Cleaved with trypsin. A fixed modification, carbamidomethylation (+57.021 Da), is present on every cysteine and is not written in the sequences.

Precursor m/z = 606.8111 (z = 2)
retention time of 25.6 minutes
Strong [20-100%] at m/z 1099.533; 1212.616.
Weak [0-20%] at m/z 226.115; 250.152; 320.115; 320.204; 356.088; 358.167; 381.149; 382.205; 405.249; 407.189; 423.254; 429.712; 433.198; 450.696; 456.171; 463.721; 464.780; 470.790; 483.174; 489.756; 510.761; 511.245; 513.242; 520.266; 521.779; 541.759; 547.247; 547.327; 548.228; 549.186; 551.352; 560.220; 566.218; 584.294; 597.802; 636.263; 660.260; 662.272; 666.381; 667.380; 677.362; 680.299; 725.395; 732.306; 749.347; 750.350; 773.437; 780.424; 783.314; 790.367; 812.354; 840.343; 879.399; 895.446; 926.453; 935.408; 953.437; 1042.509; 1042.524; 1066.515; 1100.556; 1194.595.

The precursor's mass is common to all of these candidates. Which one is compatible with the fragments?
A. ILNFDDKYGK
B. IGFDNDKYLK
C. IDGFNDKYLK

Answer: B

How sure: firm
Ions assigned: 423.25 -> y3; 551.35 -> y4; 666.38 -> y5; 780.42 -> y6; 895.45 -> y7; 1042.52 -> y8; 1099.53 -> y9; 433.20 -> b4; 547.25 -> b5; 662.27 -> b6; 790.37 -> b7; 953.44 -> b8; 1066.52 -> b9; 405.25 -> y3-18; 382.21 -> y6-17^2+; 513.24 -> y8-17^2+; 541.76 -> y9-17^2+; 935.41 -> b8-18; 597.80 -> prec-18^2+; 1212.62 -> prec; 407.19 -> int(DKY)